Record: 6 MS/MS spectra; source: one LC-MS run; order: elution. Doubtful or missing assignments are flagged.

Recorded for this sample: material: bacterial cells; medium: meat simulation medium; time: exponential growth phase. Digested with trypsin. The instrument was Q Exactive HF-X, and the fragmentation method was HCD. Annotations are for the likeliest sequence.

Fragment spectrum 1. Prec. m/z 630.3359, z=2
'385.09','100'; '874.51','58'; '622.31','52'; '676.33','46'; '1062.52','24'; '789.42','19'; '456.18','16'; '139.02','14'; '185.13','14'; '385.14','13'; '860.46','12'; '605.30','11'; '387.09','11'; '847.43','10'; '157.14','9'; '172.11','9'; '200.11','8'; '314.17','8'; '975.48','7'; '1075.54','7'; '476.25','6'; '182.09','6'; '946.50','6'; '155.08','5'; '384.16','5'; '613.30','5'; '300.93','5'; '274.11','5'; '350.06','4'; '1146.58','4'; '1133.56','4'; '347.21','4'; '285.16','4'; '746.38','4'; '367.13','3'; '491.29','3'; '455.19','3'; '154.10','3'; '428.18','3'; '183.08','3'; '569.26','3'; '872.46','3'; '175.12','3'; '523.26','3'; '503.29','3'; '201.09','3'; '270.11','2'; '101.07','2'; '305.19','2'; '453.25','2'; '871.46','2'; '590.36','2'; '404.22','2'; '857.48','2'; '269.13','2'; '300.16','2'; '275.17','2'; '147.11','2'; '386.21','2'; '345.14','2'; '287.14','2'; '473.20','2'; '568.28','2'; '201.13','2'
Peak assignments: b2 = 185.13, y7 = 847.43, a2 = 157.14, b3 = 314.17, y9 = 1075.54, y8 = 946.50, y10 = 1146.58, y6 = 746.38, y4 = 503.29, Imm-Q = 101.07, y3 = 404.22, y2 = 275.17, y1 = 147.11, y3-18 = 386.21
Candidate peptides:
#1 IAEVTNEVEQK [90%]
Observed mass: 1258.657 Da
Likely interfering peptide: QASDAIAEEATR (2+, m/z 631.31): y1 = 175.12, b2 = 200.11, b3 = 287.14, y3 = 347.21, b5 = 473.20, y4 = 476.25, y5 = 605.30, y6 = 676.33, y7 = 789.42, y8 = 860.46, y9 = 975.48, y10 = 1062.52, y11 = 1133.56

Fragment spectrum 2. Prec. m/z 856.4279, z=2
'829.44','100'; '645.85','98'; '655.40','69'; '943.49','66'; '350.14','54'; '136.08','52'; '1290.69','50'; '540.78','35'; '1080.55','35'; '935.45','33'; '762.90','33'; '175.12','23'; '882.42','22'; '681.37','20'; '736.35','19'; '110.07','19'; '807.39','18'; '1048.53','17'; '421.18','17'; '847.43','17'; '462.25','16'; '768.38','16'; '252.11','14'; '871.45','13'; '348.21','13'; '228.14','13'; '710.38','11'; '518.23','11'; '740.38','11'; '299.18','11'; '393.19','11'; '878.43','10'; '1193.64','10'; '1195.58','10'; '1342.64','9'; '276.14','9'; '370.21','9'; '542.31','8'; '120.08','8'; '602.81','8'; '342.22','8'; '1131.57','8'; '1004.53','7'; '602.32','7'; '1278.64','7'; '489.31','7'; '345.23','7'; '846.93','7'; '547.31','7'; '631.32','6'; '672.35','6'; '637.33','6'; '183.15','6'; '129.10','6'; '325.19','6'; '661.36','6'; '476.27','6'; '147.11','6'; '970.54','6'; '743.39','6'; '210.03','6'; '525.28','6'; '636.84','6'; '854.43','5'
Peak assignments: y10 = 935.45, y1 = 175.12, y7 = 736.35, y8 = 807.39, y11 = 1048.53, p-18^2 = 847.43, y10-64 = 871.45, b3 = 228.14, b4 = 299.18, y9 = 878.43, y12 = 1195.58, y13 = 1342.64, b5 = 370.21, Imm-F = 120.08, a5 = 342.22, y12-64 = 1131.57, y13-64 = 1278.64, y7-64 = 672.35, a2 = 129.10, y8-64 = 743.39
Candidate peptides:
#1 GVAAAFM[Oxidation]LGAAGAQM[Oxidation]GTR [90%]
Observed mass: 1710.841 Da

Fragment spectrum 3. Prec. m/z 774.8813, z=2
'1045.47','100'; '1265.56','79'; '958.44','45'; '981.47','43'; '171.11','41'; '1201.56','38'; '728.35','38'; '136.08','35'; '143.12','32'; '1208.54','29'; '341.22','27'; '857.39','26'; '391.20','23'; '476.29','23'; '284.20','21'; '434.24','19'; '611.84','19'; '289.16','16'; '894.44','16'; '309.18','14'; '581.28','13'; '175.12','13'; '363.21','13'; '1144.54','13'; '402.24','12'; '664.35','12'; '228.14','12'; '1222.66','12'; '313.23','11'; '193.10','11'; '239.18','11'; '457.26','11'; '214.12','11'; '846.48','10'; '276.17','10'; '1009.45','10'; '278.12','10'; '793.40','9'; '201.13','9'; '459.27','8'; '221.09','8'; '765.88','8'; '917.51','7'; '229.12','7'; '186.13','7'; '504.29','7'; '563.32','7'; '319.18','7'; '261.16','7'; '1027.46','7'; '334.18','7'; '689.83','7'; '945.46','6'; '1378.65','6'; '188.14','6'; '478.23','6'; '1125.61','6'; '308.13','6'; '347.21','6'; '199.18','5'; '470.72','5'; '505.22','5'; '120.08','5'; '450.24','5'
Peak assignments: y9 = 1045.47, y11 = 1265.56, y8 = 958.44, y9-64 = 981.47, b2 = 171.11, y11-64 = 1201.56, y6 = 728.35, Imm-Y = 136.08, a2 = 143.12, y10 = 1208.54, b4 = 341.22, y7 = 857.39, a5 = 476.29, b3 = 284.20, y4 = 434.24, y8-64 = 894.44, y5 = 581.28, y1 = 175.12, y10-64 = 1144.54, y6-64 = 664.35, a4 = 313.23, GY-28 internal = 193.10, y2 = 276.17, y7-64 = 793.40, GY internal = 221.09, p-18^2 = 765.88, b5 = 504.29, y9-18 = 1027.46, IGY internal = 334.18, y12^2 = 689.83, y12 = 1378.65, GYS internal = 308.13, y3 = 347.21, y8-18^2 = 470.72, Imm-F = 120.08
Candidate peptides:
#1 GLIGYSTEFM[Oxidation]SATR [99%]
Observed mass: 1547.748 Da

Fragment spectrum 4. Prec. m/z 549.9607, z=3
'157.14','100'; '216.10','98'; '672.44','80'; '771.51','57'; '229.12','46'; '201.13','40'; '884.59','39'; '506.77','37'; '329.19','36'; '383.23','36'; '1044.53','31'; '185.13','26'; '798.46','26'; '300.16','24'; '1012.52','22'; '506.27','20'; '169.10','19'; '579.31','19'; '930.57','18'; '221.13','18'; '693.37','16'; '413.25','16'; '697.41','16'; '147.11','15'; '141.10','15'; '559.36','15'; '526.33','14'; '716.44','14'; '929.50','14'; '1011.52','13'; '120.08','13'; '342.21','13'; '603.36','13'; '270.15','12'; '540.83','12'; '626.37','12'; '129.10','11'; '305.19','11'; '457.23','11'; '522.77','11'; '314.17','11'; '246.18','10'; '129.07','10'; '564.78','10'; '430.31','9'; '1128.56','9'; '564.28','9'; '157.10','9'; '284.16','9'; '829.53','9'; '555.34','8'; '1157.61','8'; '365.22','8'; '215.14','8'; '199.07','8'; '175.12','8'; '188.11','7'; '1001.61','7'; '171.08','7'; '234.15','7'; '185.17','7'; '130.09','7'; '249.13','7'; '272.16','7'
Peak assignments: y2-17 = 201.13, y1 = 147.11, y1-18 = 129.10, y3 = 305.19, b3 = 314.17, b10 = 1157.61, y1-17 = 130.09
Candidate peptides:
#1 EAIIPYLDELADSAK [65%]
Observed mass: 1646.860 Da
Likely interfering peptide: TNLVLEAIVK (2+, m/z 550.35): b2 = 216.10, y2 = 246.18, b3 = 329.19, y4 = 430.31, y6 = 672.44, y7 = 771.51, y8 = 884.59

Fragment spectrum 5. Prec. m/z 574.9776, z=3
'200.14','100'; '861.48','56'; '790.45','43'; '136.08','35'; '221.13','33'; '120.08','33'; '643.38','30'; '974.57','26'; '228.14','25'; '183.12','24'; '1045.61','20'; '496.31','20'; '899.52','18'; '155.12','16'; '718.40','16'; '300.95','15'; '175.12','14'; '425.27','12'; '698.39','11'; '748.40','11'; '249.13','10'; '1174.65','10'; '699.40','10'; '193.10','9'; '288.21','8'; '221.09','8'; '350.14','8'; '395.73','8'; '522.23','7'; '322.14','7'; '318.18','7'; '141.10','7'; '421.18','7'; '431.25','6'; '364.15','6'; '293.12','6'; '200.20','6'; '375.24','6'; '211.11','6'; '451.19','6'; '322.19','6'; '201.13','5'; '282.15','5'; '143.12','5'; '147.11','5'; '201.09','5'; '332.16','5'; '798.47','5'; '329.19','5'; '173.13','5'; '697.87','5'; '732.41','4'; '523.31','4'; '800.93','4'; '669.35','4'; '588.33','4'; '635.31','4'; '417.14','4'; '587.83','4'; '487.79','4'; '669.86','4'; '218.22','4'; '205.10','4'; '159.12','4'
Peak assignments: a2 = 200.14, y7 = 861.48, y6 = 790.45, Imm-Y = 136.08, Imm-F = 120.08, y5 = 643.38, y8 = 974.57, b2 = 228.14, y9 = 1045.61, y4 = 496.31, y1 = 175.12, y3 = 425.27, y13^2 = 748.40, y10 = 1174.65, GY-28 internal = 193.10, y2 = 288.21, GY internal = 221.09, GYE internal = 350.14, y6^2 = 395.73, TGY internal = 322.14, GYEA internal = 421.18, y7^2 = 431.25, YEA internal = 364.15, YE internal = 293.12, b2-17 = 211.11, TGYE internal = 451.19, y5^2 = 322.19, EA internal = 201.09, b3 = 329.19, y12^2 = 697.87, y9^2 = 523.31, y10^2 13C = 588.33, y10^2 = 587.83, y8^2 = 487.79
Candidate peptides:
#1 NLTGYEALAFFAHLR [99%]
Observed mass: 1721.911 Da

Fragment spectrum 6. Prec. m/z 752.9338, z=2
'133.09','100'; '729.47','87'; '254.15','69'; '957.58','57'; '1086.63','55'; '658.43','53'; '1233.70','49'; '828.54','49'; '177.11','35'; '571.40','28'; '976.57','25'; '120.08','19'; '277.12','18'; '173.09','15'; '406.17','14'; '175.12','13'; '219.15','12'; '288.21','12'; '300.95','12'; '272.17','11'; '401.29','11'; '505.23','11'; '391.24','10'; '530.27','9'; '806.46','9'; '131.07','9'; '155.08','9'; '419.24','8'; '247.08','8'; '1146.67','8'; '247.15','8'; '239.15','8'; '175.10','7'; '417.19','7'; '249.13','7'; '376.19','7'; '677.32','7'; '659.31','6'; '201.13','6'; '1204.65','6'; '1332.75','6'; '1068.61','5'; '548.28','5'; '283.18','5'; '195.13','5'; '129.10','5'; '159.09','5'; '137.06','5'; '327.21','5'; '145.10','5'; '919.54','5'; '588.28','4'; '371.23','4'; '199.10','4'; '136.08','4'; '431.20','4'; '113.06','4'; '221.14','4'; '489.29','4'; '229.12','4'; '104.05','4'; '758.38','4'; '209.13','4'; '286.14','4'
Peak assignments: y7 = 729.47, b3-18 = 254.15, y9 = 957.58, y10 = 1086.63, y6 = 658.43, y11 = 1233.70, y8 = 828.54, y5 = 571.40, Imm-F = 120.08, FE internal = 277.12, b2 = 173.09, FEE internal = 406.17, y1 = 175.12, VF-28 internal = 219.15, y2 = 288.21, b3 = 272.17, y3 = 401.29, a4 = 391.24, b5-18 = 530.27, b2-18 = 155.08, b4 = 419.24, VF internal = 247.15, FE-28 internal = 249.13, VFE internal = 376.19, b6 = 677.32, b6-18 = 659.31, TV internal = 201.13, y10-18 = 1068.61, b5 = 548.28, a2 = 145.10, SGLI internal = 371.23, EV internal = 229.12, b7-18 = 758.38
Candidate peptides:
#1 ATVFEEVASGLILR [99%]
Observed mass: 1503.853 Da
Likely interfering peptide: MDIGIGLFGLGTVGR (2+, m/z 753.42): b2 = 247.08, b4 = 417.19, y5 = 489.29, y8 = 806.46, y9 = 919.54, y10 = 976.57, y12 = 1146.67